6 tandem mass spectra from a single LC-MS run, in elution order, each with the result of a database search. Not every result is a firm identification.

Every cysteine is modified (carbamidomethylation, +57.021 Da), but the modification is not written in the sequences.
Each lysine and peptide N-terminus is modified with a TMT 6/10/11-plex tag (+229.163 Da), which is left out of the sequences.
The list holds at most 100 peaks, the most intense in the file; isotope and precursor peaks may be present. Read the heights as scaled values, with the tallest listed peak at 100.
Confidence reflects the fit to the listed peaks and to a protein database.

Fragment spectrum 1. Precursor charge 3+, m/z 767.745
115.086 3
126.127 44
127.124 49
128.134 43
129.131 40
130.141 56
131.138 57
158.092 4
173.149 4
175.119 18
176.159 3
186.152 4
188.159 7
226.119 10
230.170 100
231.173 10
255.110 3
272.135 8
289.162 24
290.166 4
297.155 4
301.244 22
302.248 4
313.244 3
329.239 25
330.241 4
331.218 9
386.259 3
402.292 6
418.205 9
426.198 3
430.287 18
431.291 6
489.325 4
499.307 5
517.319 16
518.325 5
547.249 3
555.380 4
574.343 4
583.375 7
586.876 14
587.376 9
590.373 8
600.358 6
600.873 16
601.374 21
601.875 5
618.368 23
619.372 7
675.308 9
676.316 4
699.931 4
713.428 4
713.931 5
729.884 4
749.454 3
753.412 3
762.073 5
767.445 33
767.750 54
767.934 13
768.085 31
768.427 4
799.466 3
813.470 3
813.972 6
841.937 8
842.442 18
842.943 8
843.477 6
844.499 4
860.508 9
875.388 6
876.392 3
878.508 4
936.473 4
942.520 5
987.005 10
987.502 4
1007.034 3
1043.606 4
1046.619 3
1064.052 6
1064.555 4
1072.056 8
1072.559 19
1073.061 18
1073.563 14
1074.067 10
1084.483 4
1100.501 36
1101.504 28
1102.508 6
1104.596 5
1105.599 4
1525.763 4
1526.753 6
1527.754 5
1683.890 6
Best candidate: VTSTPQKPQAEQEENR with an M+1 precursor, 0.90
Calculated mass: 2299.2174 Da | Taxon: Mus musculus | Residues whose order the peaks leave open: P5-Q6, P8-Q9, A10-E11
Annotation:
230.170  tag ion
131.138  tag reporter
130.141  tag reporter
127.124  tag reporter
126.127  tag reporter
128.134  tag reporter
129.131  tag reporter
1100.501  y9
1101.504  y9+i
329.239  b1
289.162  y2
618.368  b4
301.244  a1
601.374  b7^2+i
175.119  y1
842.442  y12^2+i
430.287  b2
600.873  b7^2
517.319  b3
231.173  tag ion+i
226.119  PQ internal
675.308  y5
418.205  y3
272.135  y2-NH3
841.937  y12^2
590.373  a4
842.943  y12^2+2i
619.372  b4+i
583.375  PQK internal
843.477  b6
1102.508  y9+2i
875.388  y7
431.291  b2+i
813.972  b11^2+i
600.358  b4-H2O
402.292  a2
601.875  b7^2+2i
713.931  b9^2+i
518.325  b3+i
499.307  b3-H2O
489.325  a3
713.428  b9^2
158.092  y1-NH3
330.241  b1+i
297.155  PQA internal
676.316  y5+i
290.166  y2+i
302.248  a1+i
876.392  y7+i
813.470  b11^2
547.249  y4
426.198  PQAE internal

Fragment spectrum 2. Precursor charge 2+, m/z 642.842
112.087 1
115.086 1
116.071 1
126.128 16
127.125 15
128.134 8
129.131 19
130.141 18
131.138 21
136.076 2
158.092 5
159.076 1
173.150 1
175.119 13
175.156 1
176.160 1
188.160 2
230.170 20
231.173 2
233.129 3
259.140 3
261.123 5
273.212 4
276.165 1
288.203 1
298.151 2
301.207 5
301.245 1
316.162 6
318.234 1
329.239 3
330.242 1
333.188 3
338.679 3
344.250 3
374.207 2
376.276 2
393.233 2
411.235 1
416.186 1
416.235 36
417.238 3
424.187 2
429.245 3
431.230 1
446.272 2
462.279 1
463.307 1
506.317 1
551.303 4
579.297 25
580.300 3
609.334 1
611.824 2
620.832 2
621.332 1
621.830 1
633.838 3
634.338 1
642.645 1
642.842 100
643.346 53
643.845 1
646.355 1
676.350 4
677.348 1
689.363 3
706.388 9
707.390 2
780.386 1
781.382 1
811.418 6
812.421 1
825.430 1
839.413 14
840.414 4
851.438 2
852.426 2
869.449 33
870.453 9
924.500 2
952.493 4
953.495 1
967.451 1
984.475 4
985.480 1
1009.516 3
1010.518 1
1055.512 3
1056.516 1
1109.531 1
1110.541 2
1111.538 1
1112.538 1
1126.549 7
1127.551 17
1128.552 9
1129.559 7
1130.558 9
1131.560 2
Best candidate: ADYPYLGTR, 0.99
Calculated mass: 1283.6713 Da | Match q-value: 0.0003 | Taxon: Mus musculus | Specificity: one end was not made by the enzyme | Residues whose order the peaks leave open: none
Annotation:
642.842  p^2
643.346  p^2+i
416.235  b2
869.449  y7
579.297  b3
131.138  tag reporter
230.170  tag ion
129.131  tag reporter
130.141  tag reporter
126.128  tag reporter
127.125  tag reporter
839.413  b5
175.119  y1
870.453  y7+i
706.388  y6
128.134  tag reporter
811.418  a5
316.162  y3-NH3
301.207  b1
261.123  YP internal
158.092  y1-NH3
273.212  a1
676.350  b4
984.475  y8
840.414  b5+i
551.303  a3
952.493  b6
580.300  b3+i
1009.516  b7
429.245  y4-NH3
417.238  b2+i
233.129  YP-CO internal
333.188  y3
259.140  y2-NH3
633.838  p-H2O^2
689.363  y6-NH3
374.207  PYL internal
852.426  y7-NH3
924.500  a6
446.272  y4
136.076  imm. Y
851.438  y7-H2O
707.390  y6+i
231.173  tag ion+i
424.187  YPY internal
159.076  GT internal
953.495  b6+i
634.338  p-H2O^2+i
985.480  y8+i
276.165  y2
812.421  a5+i
643.845  p^2+2i
609.334  y5
431.230  PYLG internal
112.087  imm. R-NH3
1010.518  b7+i
967.451  y8-NH3
677.348  b4+i

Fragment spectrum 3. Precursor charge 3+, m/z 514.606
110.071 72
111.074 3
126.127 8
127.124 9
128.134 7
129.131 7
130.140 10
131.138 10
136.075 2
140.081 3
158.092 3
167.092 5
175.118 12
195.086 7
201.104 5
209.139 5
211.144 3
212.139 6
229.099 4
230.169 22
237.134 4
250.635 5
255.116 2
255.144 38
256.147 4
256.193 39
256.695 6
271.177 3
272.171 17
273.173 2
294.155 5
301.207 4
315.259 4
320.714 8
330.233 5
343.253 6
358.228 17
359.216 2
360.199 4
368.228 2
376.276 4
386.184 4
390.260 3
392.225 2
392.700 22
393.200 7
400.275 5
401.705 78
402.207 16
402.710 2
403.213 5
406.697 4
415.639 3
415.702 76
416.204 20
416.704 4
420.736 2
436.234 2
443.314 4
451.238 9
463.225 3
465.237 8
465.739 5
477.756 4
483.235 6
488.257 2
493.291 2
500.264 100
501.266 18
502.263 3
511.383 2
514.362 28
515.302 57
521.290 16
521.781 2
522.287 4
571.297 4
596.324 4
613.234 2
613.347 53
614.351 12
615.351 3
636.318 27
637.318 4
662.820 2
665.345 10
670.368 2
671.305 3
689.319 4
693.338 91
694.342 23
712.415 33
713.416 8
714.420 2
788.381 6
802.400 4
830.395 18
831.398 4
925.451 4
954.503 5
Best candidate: QYN(deam)GHVLPMPR, 0.99
Calculated mass: 1540.8023 Da | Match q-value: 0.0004 | Taxon: Mus musculus | Residues whose order the peaks leave open: P8-M9
Annotation:
500.264  y4
693.338  b4
415.702  b5^2
110.071  imm. H
613.347  y5
255.144  y2-NH3
712.415  y6
636.318  b3
694.342  b4+i
230.169  tag ion
416.204  b5^2+i
501.266  y4+i
830.395  b5
358.228  b1
272.171  y2
521.290  b2
614.351  y5+i
175.118  y1
131.138  tag reporter
130.140  tag reporter
665.345  a4
127.124  tag reporter
713.416  y6+i
465.237  b6^2
126.127  tag reporter
129.131  tag reporter
195.086  GH internal
128.134  tag reporter
483.235  y4-NH3
167.092  GH-CO internal
209.139  HV-CO internal
294.155  GHV internal
201.104  PM-CO internal
330.233  a1
250.635  y4^2
465.739  b6^2+i
406.697  b5-H2O^2
637.318  b3+i
802.400  a5
831.398  b5+i
386.184  y3-NH3
596.324  y5-NH3
229.099  PM internal
416.704  b5^2+2i
237.134  HV internal
256.147  y2-NH3+i
615.351  y5+2i
158.092  y1-NH3
111.074  imm. H+i
211.144  LP internal
136.075  imm. Y
521.781  b7^2
273.173  y2+i
714.420  y6+2i
493.291  a2

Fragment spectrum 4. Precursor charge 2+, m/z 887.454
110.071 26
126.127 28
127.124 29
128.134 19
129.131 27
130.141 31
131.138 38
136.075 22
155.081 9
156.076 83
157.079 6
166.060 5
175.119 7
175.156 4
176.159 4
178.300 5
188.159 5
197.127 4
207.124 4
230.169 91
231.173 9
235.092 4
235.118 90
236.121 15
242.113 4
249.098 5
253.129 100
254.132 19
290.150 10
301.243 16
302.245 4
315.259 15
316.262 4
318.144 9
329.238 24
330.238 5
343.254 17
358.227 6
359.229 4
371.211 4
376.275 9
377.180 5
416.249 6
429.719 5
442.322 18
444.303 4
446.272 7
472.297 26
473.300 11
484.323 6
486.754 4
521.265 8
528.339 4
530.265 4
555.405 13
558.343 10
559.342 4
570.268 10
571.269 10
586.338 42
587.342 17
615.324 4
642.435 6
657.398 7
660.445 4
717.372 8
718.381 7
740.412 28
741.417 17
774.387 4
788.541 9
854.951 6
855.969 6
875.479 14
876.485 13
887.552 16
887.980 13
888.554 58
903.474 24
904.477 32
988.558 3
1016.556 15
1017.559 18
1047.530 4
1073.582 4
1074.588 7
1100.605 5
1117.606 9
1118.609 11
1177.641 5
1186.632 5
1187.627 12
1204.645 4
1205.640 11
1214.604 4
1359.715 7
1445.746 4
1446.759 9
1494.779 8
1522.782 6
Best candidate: IENPGYLTSPGYPH, 0.99
Calculated mass: 1772.8936 Da | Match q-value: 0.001 | Taxon: Mus musculus | Specificity: one end was not made by the enzyme | Residues whose order the peaks leave open: P4-G5, P10-Y12
Annotation:
253.129  y2
230.169  tag ion
235.118  y2-H2O
156.076  y1
586.338  b3
131.138  tag reporter
130.141  tag reporter
127.124  tag reporter
740.412  b5
126.127  tag reporter
129.131  tag reporter
110.071  imm. H
472.297  b2
903.474  b6
136.075  imm. Y
128.134  tag reporter
254.132  y2+i
1017.559  b7+i
587.342  b3+i
343.254  b1
741.417  b5+i
315.259  a1
236.121  y2-H2O+i
1016.556  b7
875.479  a6
876.485  a6+i
1118.609  b8+i
473.300  b2+i
570.268  y5
558.343  a3
318.144  PGY internal
1117.606  b8
155.081  PG internal
231.173  tag ion+i
157.079  y1+i
1186.632  b9-H2O
559.342  a3+i
1204.645  b9
242.113  SPG internal
316.262  a1+i
444.303  a2
988.558  a7

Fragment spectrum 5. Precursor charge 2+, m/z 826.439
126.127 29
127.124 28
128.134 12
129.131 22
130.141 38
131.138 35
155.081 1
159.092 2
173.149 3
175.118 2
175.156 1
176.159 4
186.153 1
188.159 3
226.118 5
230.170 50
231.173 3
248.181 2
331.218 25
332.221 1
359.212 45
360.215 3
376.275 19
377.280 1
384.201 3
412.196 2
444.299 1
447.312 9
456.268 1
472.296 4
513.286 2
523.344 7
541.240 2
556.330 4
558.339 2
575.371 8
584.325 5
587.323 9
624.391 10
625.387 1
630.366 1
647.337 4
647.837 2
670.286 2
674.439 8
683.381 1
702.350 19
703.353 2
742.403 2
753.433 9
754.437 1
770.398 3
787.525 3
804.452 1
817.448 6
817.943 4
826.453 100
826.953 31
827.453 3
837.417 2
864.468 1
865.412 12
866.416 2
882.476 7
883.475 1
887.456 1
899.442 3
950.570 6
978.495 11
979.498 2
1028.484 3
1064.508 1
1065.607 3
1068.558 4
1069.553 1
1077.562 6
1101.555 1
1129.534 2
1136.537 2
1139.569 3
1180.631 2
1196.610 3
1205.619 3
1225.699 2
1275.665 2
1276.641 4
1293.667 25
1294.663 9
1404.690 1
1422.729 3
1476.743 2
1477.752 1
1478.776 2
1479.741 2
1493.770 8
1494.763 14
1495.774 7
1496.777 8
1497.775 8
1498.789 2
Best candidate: EPGAWEETFK, 0.99
Calculated mass: 1650.8659 Da | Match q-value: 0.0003 | Specificity: one end was not made by the enzyme | Residues whose order the peaks leave open: none
Annotation:
230.170  tag ion
359.212  b1
130.141  tag reporter
131.138  tag reporter
126.127  tag reporter
127.124  tag reporter
1293.667  y9
331.218  a1
129.131  tag reporter
376.275  y1
128.134  tag reporter
624.391  y3
1294.663  y9+i
753.433  y4
523.344  y2
882.476  y5
584.325  b4
226.118  PGA internal
1068.558  y6
647.337  y9^2
1276.641  y9-NH3
556.330  a4
770.398  b5
1028.484  b7
360.215  b1+i
899.442  b6
1196.610  y8
231.173  tag ion+i
670.286  PGAWEE internal
513.286  b3
1129.534  b8
541.240  PGAWE internal
1275.665  y9-H2O
742.403  a5
159.092  imm. W
412.196  PGAW internal
647.837  y9^2+i
155.081  PG internal
456.268  b2
883.475  y5+i
754.437  y4+i
332.221  a1+i
864.468  y5-H2O
377.280  y1+i
1069.553  y6+i

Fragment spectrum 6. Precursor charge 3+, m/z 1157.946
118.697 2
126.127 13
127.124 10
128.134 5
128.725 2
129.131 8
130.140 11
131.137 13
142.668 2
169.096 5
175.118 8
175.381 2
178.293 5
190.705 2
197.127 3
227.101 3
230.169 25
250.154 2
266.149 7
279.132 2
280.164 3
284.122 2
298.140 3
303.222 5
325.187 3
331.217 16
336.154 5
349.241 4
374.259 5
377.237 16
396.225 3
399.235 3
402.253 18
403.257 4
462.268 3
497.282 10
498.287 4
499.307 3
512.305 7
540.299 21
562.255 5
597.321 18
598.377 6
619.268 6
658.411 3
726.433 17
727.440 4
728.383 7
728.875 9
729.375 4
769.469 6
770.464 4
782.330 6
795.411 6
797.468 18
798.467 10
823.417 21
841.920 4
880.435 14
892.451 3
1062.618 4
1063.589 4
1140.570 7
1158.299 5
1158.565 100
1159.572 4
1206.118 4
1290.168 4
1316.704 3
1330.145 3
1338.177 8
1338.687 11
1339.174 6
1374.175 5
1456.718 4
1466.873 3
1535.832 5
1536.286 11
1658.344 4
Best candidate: no reliable match

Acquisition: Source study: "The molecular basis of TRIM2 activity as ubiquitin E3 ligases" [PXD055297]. The study covers Homo sapiens and Mus musculus. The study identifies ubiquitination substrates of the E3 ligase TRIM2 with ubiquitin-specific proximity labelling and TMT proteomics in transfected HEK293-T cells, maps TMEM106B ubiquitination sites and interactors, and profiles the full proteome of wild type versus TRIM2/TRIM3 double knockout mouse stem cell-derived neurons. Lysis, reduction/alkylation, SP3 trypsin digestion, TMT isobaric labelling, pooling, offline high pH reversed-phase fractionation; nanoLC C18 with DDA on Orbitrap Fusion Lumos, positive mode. The sample: method: TMT isobaric labelling, high pH reversed-phase fractionation, nanoLC-MS/MS DDA; fraction: fraction 10. The protease here was trypsin. Fragmentation mode: HCD.